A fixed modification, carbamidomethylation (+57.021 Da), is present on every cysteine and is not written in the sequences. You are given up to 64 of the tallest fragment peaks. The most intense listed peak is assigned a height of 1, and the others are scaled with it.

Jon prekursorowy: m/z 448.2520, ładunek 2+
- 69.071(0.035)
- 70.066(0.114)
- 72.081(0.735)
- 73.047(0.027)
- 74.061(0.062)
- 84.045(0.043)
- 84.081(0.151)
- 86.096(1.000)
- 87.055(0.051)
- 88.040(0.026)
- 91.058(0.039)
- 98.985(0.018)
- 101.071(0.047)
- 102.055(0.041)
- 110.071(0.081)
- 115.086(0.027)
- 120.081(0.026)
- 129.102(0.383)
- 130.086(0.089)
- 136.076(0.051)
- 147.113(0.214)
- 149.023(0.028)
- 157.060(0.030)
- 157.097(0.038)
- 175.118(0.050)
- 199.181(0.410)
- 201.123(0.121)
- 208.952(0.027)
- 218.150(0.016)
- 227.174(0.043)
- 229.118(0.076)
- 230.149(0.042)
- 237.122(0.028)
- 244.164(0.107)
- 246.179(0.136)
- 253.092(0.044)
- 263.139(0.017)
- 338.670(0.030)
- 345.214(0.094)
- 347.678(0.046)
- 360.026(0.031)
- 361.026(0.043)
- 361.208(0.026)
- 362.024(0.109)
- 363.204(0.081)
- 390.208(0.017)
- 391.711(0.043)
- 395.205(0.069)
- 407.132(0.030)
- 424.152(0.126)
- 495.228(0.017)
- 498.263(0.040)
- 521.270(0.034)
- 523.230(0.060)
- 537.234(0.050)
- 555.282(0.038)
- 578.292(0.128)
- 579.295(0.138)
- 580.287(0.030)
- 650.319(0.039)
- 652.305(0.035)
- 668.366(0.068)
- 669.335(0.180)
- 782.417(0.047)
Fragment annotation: 72.081 [immonium V], 84.081 [immonium K-NH3], 86.096 [immonium L/I], 87.055 [immonium N], 88.040 [immonium D], 110.071 [immonium H], 129.102 [y1-H2O], 130.086 [y1-NH3], 147.113 [y1], 199.181 [a2], 227.174 [b2], 246.179 [y2], 253.092 [int(HD)], 361.208 [y3], 391.711 [y7++], 498.263 [y4], 650.319 [b6], 652.305 [y6-NH3], 669.335 [y6], 782.417 [y7]
Leading candidate: IIGNHDVK - firm
PTMs: none | Elemental formula: C39H66N12O12 | Error: -3.2 ppm | Intensity explained: 62% | Backbone bonds with an ion: 6 of 7 | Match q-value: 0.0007 | Source protein: rRNA biogenesis protein RRP5 (RRP5, Q05022) | Location: 954-961 | Taxon: Saccharomyces cerevisiae | Precursor neutral mass: 894.489 Da | Stretches of unproven order: G3-N4

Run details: The sample material stems from Saccharomyces cerevisiae. Yeast tryptic digest (200 ng) spiked with six protein digests; reduced, iodoacetamide-alkylated, trypsin digested; 110 min C18 nanoLC gradient on Easy-nLC 1000; Q Exactive DDA top-10 HCD, profile mode. Enzymatic digestion was performed using trypsin. Acquisition: HCD on Q Exactive.